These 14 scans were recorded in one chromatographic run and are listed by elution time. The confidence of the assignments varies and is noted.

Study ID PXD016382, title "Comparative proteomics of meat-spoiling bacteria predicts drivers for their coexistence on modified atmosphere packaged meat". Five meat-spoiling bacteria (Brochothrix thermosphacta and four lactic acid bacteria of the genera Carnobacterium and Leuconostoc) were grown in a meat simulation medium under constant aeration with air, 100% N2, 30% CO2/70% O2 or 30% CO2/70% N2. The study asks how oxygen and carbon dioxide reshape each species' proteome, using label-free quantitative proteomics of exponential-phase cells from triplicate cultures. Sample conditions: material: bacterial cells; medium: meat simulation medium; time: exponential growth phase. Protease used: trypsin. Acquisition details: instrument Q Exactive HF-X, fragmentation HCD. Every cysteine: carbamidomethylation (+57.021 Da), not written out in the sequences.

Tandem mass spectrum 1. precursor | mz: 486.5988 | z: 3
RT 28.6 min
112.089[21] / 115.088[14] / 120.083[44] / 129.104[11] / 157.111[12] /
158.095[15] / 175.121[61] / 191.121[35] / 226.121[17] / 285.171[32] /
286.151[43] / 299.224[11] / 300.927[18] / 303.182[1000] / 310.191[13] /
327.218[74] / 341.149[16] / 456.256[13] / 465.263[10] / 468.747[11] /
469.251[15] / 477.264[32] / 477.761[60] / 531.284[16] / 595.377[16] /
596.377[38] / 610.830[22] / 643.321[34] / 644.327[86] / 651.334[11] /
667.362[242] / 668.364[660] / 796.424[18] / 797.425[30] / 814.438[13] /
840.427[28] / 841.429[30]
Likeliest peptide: AFQAEHKLPETGK picked at isotope +2
Probability correct: 60%
Annotated peaks: immonium F (120.083); y(1)-H2O (129.104); a(2) (191.121); y(5) (531.284)

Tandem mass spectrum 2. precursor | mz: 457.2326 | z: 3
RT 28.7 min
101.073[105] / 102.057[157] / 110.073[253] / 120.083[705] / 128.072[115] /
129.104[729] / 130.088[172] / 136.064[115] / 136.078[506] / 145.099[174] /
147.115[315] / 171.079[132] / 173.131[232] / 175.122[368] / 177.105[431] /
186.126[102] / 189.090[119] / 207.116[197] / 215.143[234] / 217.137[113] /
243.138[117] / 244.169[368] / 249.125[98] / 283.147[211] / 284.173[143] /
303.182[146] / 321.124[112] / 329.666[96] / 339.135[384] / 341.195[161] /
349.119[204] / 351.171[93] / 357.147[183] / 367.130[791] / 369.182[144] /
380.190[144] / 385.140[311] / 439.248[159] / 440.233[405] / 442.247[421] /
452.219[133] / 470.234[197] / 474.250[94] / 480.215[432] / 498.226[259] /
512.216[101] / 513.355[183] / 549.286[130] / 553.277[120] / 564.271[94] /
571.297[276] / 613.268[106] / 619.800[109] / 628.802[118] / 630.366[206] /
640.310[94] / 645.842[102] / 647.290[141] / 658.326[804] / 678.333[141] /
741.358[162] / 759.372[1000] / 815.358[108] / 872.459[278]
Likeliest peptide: IEN[Ammonia-loss]GTITSETGHK
Probability correct: 70%
Annotated peaks: immonium E (102.057); immonium H (110.073); y(1)-H2O (129.104); y(1)-NH3 (130.088); y(1) (147.115); a(2) (215.143); b(2) (243.138); y(2) (284.173); y(6)++ (329.666); y(3) (341.195); N[Ammonia-loss]GTI internal (369.182); y(7)++ (380.190); EN[Ammonia-loss]GT internal (385.140); y(4) (442.247); a(5) (470.234); b(5)-H2O (480.215); b(5) (498.226); y(5)-H2O (553.277); y(11)++ (564.271); y(5) (571.297); y(12)-H2O++ (619.800); y(12)++ (628.802); y(6)-H2O (640.310); y(6) (658.326); y(7)-H2O (741.358); y(7) (759.372); y(8) (872.459)

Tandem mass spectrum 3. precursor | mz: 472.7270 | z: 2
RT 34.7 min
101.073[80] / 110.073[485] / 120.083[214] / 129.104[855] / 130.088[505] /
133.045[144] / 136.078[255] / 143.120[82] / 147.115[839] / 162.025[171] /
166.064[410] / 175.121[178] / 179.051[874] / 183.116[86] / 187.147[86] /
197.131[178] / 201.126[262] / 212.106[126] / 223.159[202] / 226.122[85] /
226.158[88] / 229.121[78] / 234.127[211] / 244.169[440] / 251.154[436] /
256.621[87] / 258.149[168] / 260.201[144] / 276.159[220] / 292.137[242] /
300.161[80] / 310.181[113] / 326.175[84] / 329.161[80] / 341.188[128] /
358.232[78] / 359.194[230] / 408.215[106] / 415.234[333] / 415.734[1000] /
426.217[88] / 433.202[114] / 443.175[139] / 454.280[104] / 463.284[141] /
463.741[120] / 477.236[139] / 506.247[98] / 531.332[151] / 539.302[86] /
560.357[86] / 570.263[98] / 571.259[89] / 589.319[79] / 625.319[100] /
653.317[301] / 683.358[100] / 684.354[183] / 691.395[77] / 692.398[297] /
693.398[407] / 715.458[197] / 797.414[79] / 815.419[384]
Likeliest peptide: HGM[Oxidation]TPIIC
Probability correct: 25%
Annotated peaks: immonium H (110.073); y(1) (179.051); y(2) (292.137); b(4) (443.175); b(6) (653.317)

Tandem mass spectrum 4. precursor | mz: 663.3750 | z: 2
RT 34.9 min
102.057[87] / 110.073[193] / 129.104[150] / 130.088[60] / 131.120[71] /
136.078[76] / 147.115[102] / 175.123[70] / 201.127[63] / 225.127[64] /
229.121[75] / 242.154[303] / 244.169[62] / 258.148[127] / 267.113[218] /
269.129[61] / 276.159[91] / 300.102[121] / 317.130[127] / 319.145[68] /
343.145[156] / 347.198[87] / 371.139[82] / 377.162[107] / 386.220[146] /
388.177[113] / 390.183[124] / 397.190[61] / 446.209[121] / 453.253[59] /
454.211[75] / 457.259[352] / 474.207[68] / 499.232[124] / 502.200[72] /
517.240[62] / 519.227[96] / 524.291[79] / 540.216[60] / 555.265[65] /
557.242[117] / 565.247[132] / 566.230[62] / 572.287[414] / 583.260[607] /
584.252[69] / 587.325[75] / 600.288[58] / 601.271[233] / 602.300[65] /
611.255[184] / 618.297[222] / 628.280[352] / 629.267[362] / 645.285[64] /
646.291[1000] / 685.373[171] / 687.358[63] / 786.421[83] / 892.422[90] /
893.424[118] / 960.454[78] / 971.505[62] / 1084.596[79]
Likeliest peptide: IQINGNVAKPSAN
Probability correct: 60%
Annotated peaks: b(2)-NH3 (225.127); b(2) (242.154); y(6) (587.325); y(10) (971.505); y(11) (1084.596)

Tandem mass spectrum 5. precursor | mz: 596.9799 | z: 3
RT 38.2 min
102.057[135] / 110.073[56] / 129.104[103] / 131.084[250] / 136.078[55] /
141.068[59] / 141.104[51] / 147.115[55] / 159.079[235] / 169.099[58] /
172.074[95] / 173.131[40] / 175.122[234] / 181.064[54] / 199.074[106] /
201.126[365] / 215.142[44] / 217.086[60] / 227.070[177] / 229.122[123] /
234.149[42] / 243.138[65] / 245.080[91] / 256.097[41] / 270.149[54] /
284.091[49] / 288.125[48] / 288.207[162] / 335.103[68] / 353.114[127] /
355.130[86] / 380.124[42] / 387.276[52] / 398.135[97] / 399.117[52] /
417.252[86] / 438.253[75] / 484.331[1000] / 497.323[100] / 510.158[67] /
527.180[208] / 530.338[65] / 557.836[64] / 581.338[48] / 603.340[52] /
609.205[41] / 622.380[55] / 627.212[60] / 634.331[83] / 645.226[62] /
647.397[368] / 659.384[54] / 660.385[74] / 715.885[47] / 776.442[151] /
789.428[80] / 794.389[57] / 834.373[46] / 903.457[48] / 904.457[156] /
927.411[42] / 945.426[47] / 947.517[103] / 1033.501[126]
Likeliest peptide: no confident match

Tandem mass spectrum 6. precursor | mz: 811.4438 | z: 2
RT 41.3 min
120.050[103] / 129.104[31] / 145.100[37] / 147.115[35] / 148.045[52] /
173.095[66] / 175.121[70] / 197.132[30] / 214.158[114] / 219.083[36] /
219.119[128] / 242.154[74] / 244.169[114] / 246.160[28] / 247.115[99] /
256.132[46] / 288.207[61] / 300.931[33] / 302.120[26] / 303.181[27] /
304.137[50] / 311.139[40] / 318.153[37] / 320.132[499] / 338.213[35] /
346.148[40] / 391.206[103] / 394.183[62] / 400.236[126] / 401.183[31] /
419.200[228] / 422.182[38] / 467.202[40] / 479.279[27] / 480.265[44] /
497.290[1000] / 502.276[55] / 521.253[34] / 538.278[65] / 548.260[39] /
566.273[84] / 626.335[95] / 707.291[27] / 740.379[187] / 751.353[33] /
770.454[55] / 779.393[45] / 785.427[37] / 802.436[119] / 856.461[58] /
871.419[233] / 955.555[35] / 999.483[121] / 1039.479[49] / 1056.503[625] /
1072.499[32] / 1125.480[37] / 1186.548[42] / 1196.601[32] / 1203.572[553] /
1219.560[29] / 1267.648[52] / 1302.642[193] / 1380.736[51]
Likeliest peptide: QILAN[Ammonia-loss]GSVAADQQVPK
Probability correct: 35%
Annotated peaks: y(1)-H2O (129.104); y(1) (147.115); a(2) (214.158); b(2) (242.154); y(2) (244.169); b(3)-NH3 (338.213); y(7) (785.427); precursor-H2O++ (802.436); y(8) (856.461); y(12) (1196.601); y(13) (1267.648); y(14) (1380.736)

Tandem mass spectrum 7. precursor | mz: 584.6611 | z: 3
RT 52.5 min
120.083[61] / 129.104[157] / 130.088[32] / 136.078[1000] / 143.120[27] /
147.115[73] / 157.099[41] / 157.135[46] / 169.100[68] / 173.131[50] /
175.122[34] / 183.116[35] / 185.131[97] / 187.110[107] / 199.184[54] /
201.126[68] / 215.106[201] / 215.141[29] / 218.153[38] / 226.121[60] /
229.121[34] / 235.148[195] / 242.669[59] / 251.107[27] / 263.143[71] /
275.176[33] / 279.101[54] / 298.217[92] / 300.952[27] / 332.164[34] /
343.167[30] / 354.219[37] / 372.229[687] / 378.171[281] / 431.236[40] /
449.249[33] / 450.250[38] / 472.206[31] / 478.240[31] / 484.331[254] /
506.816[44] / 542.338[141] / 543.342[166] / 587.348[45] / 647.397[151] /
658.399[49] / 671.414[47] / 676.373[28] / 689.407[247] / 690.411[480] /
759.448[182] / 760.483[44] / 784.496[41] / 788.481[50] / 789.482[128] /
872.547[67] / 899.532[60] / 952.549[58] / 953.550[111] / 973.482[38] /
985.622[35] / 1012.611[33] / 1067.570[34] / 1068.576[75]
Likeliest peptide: KVMDISESTLYPVLR picked at isotope +1
Probability correct: 65%
Annotated peaks: immonium Y (136.078); y(1) (175.122); y(4)++ (242.669); y(6)-NH3++ (372.229); y(4) (484.331); y(5) (647.397); y(6) (760.483); b(9)-H2O (973.482)

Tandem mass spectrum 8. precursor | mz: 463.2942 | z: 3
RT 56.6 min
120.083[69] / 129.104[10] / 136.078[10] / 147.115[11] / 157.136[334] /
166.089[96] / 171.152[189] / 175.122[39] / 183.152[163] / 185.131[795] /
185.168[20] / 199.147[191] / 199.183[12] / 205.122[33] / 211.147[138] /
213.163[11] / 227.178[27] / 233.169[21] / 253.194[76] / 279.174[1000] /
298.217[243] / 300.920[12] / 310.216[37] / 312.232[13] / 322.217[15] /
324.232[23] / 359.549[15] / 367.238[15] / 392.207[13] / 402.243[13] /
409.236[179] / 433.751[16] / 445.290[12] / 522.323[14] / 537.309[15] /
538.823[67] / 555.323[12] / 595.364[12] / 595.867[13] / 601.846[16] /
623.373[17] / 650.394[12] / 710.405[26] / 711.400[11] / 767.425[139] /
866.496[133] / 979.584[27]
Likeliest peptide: VVLPIVGSTIPHR
Probability correct: 99%
Mods: none | Intensity explained: 28% | Species: Brochothrix thermosphacta
Annotated peaks: a(2) (171.152); y(1) (175.122); b(2) (199.147); y(3)++ (205.122); VLP internal (310.216); b(3) (312.232); LPI internal (324.232); y(10)+++ (359.549); PIVG internal (367.238); y(3)-NH3 (392.207); y(3) (409.236); y(8)++ (433.751); y(4) (522.323); y(10)++ (538.823); PIVGST internal (555.323); y(11)++ (595.364); y(11)++ iso1 (595.867); y(5) (623.373); y(6) (710.405); y(7) (767.425); y(8) (866.496); y(9) (979.584)

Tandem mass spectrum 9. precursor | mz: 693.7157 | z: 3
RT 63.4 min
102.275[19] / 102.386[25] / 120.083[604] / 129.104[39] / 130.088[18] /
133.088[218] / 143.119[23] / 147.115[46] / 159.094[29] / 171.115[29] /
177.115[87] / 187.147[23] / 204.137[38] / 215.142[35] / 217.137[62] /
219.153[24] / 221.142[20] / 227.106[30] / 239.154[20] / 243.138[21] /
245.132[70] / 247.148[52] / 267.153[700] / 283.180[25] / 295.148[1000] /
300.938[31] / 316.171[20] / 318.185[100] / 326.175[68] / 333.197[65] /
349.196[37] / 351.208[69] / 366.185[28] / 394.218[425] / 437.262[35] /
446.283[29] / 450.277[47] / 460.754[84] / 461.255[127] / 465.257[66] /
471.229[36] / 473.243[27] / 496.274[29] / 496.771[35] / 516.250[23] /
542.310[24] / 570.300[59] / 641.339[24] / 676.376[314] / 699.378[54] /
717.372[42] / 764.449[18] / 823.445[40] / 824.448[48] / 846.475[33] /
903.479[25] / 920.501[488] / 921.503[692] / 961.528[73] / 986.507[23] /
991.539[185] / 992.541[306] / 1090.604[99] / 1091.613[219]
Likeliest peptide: AEKGELAFGTIDTWLIWK picked at isotope +1
Probability correct: 90%
Mods: none | Intensity explained: 14% | Species: Brochothrix thermosphacta
Annotated peaks: immonium F (120.083); y(1)-H2O (129.104); y(1)-NH3 (130.088); y(1) (147.115); immonium W (159.094); y(2)-NH3 (316.171); y(2) (333.197); y(3) (446.283); b(7) (699.378); y(7) (961.528); b(10)-H2O (986.507)

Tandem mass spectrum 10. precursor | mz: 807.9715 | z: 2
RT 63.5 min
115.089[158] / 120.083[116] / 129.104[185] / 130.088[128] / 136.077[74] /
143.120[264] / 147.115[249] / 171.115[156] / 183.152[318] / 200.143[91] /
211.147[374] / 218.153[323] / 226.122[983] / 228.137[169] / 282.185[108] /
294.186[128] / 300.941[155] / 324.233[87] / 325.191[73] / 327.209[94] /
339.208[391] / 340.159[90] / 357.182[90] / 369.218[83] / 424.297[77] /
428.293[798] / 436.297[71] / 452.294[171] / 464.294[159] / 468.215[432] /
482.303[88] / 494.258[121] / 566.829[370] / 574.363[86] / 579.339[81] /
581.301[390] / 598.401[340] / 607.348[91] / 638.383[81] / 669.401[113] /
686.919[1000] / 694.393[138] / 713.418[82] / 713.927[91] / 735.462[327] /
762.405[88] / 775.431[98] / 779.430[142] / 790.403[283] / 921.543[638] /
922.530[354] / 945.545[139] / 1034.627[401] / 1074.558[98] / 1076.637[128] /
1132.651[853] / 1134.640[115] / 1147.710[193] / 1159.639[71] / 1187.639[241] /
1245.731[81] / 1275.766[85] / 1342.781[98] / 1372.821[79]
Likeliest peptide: [Formyl]-DVPQLIWHGLPLAK
Probability correct: 90%
Mods: formylation on the N-terminus | Intensity explained: 67% | Species: Brochothrix thermosphacta
Annotated peaks: y(1)-H2O (129.104); y(1)-NH3 (130.088); GL-CO internal (143.120); y(1) (147.115); GL internal (171.115); LP-CO internal (183.152); y(2)-H2O (200.143); LP internal (211.147); y(2) (218.153); PQ internal (226.122); PLA internal (282.185); LPL internal (324.233); VPQ internal (325.191); PQL internal (339.208); y(4) (428.293); PQLI internal (452.294); b(4) (468.215); IWHG internal (494.258); y(10)++ (574.363); b(5) (581.301); y(6) (598.401); y(12)++ (686.919); b(6) (694.393); y(7) (735.462); PQLIWH internal (775.431); y(8) (921.543); y(9) (1034.627); b(9) (1074.558); y(10) (1147.710); a(10) (1159.639); b(10) (1187.639); y(11) (1275.766); y(12) (1372.821)

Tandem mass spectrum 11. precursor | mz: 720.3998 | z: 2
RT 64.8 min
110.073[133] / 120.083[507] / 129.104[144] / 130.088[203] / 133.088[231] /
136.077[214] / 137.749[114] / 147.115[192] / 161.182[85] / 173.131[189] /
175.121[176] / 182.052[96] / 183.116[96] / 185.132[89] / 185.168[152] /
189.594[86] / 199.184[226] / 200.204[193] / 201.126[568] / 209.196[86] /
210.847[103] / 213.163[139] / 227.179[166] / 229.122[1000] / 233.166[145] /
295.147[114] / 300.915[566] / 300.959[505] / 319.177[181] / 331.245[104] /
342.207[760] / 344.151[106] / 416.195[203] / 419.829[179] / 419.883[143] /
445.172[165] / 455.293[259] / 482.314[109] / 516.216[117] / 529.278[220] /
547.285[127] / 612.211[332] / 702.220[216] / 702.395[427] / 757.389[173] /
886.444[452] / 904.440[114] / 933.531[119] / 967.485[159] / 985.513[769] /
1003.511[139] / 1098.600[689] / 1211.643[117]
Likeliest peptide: unassigned

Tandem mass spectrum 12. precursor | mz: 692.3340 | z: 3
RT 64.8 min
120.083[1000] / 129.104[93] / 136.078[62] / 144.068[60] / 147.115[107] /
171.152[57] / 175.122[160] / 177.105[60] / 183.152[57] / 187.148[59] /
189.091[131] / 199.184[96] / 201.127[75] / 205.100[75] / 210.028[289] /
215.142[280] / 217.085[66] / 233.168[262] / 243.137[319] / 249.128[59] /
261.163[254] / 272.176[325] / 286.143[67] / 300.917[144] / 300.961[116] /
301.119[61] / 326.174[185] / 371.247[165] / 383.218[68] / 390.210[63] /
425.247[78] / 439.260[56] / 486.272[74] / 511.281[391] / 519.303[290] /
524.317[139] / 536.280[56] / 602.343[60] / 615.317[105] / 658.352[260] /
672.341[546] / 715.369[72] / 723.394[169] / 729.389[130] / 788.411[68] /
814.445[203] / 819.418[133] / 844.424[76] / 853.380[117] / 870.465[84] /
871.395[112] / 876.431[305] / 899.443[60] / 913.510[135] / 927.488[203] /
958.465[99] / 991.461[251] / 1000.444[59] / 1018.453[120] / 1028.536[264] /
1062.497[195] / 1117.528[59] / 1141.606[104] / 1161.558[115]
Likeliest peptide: EFASLADIFVNDAFGAAHR and an aluminium ion in place of three protons (+23.958 Da), position not fixed by the fragments
Probability correct: 40%
Annotated peaks: immonium F (120.083); y(1) (175.122); a(2) (249.128); NDA internal (301.119); y(3) (383.218); y(5) (511.281); y(6) (658.352); y(7) (729.389); y(8) (844.424); b(8)-H2O (853.380); b(8) (871.395); y(9) (958.465); b(9)-H2O (1000.444); b(9) (1018.453); b(10) (1117.528)

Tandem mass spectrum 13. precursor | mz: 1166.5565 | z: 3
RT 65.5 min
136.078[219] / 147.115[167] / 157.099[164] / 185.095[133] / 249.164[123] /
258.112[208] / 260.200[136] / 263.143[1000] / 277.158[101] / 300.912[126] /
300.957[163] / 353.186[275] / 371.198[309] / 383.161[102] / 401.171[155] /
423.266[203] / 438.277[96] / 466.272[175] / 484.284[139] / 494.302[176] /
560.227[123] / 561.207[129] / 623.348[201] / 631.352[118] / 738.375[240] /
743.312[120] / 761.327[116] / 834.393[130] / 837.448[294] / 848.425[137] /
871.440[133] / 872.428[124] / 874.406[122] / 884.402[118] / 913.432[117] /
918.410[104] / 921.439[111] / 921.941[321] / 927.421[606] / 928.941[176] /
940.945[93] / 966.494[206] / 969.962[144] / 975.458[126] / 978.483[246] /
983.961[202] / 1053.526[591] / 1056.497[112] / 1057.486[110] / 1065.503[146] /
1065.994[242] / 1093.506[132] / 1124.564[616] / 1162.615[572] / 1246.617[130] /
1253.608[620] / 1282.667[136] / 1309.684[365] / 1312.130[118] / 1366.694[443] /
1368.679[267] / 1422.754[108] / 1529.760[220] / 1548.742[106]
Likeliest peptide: SPSECSILMYRDEVADLYLEASEVDEAYIK picked at isotope +2
Probability correct: 99%
Mods: only the fixed ones | Intensity explained: 50% | Species: Brochothrix thermosphacta
Annotated peaks: immonium Y (136.078); y(1) (147.115); a(2) (157.099); b(2) (185.095); LY-CO internal (249.164); y(2) (260.200); LY internal (277.158); b(4)-H2O (383.161); b(4) (401.171); y(3) (423.266); y(4) (494.302); b(5) (561.207); y(5) (623.348); y(6) (738.375); b(7)-H2O (743.312); b(7) (761.327); b(14)++ (834.393); y(7) (837.448); b(8) (874.406); b(16)-H2O++ (918.410); b(16)++ (927.421); y(8) (966.494); b(17)++ (983.961); y(9) (1053.526); b(18)-H2O++ (1056.497); b(18)++ (1065.503); y(10) (1124.564); y(11) (1253.608); y(12) (1366.694); y(13) (1529.760)

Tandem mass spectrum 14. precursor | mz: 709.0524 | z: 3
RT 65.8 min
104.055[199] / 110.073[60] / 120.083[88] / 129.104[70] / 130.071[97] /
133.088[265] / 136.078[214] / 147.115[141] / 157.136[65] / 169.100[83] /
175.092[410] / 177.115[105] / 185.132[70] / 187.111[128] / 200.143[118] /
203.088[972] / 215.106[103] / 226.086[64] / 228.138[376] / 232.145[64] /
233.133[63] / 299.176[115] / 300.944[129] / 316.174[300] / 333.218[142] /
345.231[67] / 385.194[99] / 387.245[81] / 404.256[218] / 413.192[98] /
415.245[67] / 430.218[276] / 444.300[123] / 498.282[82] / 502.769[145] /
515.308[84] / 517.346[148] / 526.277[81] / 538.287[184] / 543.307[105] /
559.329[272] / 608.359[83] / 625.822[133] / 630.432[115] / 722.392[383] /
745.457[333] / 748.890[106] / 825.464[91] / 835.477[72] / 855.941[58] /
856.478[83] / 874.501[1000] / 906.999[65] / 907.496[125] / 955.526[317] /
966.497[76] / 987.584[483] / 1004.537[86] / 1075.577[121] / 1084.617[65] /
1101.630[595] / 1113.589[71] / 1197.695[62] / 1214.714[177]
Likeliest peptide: VDPYLRPVYDALYDVLGR picked at isotope +1
Probability correct: 95%
Mods: none | Intensity explained: 20%
Annotated peaks: immonium Y (136.078); a(2) (187.111); b(2) (215.106); y(2) (232.145); y(3) (345.231); y(4) (444.300); y(9)-NH3++ (502.769); b(9)-H2O++ (543.307); y(5) (559.329); y(6) (722.392); y(14)++ (825.464); y(7) (835.477); y(15)++ (906.999); y(15)++ iso1 (907.496); y(16)++ (955.526)